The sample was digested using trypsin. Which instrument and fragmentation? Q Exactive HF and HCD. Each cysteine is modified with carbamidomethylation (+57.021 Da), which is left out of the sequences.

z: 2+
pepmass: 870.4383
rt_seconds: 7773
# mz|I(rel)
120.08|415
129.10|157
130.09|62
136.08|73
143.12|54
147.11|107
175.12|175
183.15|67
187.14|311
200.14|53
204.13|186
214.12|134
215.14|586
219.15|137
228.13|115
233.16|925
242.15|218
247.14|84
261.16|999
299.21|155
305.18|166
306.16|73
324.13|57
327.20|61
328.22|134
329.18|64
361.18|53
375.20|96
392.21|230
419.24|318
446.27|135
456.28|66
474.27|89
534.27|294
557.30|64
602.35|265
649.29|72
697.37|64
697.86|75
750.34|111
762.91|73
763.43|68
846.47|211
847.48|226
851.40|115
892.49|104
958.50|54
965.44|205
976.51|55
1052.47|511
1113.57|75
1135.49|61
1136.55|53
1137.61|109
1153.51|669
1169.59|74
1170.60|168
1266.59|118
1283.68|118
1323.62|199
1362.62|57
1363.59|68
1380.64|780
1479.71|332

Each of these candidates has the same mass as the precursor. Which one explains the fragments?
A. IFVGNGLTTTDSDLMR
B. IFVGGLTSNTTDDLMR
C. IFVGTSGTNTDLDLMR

Select B (IFVGGLTSNTTDDLMR).

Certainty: very high
Assigned peaks: 175.12 y1+, 306.16 y2+, 419.24 y3+, 534.27 y4+, 649.29 y5+, 750.34 y6+, 851.40 y7+, 965.44 y8+, 1052.47 y9+, 1153.51 y10+, 1266.59 y11+, 1323.62 y12+, 1380.64 y13+, 1479.71 y14+, 261.16 b2+, 474.27 b5+, 1135.49 y10-H2O+, 1362.62 y13-H2O+, 233.16 a2+, 446.27 a5+, 214.12 internal-VGG, 219.15 internal-FV-CO, 228.13 internal-GGL, 247.14 internal-FV, 327.20 internal-VGGL, 329.18 internal-GGLT, 361.18 internal-FVGG, 120.08 imm(F)
Looks chimeric with: TLIQLGHEPFPLSTGK (2+), giving 147.11 y1+, 204.13 y2+, 215.14 b2+, 305.18 y3+, 328.22 b3+, 392.21 y4+, 456.28 b4+, 602.35 y6+, 846.47 y8+, 892.49 b8+, 1169.59 y11+